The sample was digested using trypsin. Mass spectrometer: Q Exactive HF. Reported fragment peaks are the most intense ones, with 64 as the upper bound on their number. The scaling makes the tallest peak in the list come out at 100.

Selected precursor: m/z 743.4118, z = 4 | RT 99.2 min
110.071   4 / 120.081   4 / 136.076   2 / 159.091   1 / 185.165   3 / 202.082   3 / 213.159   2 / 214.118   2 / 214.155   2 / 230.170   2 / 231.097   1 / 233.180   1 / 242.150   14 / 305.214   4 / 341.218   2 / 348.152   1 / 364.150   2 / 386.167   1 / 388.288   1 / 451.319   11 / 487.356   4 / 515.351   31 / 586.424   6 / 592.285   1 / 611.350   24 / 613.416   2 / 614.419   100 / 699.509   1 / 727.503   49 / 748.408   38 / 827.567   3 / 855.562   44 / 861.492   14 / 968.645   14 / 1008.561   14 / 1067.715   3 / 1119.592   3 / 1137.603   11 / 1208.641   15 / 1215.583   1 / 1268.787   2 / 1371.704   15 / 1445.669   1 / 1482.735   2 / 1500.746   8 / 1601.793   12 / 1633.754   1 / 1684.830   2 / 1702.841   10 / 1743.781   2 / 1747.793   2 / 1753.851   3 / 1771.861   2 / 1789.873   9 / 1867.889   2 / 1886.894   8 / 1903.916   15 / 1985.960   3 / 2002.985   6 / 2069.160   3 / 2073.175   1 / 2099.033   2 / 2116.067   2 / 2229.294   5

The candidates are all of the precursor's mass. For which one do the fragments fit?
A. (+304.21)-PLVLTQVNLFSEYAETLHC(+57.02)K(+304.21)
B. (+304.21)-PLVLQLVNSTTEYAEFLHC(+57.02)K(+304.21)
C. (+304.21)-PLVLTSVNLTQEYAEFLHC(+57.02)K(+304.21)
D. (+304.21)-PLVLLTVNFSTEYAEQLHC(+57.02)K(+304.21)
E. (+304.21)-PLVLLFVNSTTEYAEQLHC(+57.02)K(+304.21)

Result: B, (+304.21)-PLVLQLVNSTTEYAEFLHC(+57.02)K(+304.21). b and y ions matched in the spectrum: 7 for A, 22 for B, 12 for C, 7 for D and 7 for E.

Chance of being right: 0.99
Peaks accounted for:
y1 +K(+304.21): 451.319
y2 +C(+57.02): 611.350
y3 +H: 748.408
y4 +L: 861.492
y5 +F: 1008.561
y6 +E: 1137.603
y7 +A: 1208.641
y8 +Y: 1371.704
y9 +E: 1500.746
y10 +T: 1601.793
y11 +T: 1702.841
y12 +S: 1789.873
y13 +N: 1903.916
y14 +V: 2002.985
y15 +L: 2116.067
b2 +(+304.21)-PL: 515.351
b3 +V: 614.419
b4 +L: 727.503
b5 +Q: 855.562
b6 +L: 968.645
b7 +V: 1067.715
b9 +NS: 1268.787
y6-H2O: 1119.592
y9-H2O: 1482.735
y11-H2O: 1684.830
y12-H2O: 1771.861
y13-NH3: 1886.894
y14-NH3: 1985.960
y15-NH3: 2099.033
a2: 487.356
a3: 586.424
a4: 699.509
a5: 827.567
int LV-CO: 185.165
int NS: 202.082
int LV: 213.159
int VN: 214.118
int LQ-CO: 214.155
int TE: 231.097
int LQ: 242.150
int VLQ: 341.218
int AEF: 348.152
int EYA: 364.150
Imm-H: 110.071
Imm-F: 120.081
Imm-Y: 136.076
whole tag: 305.214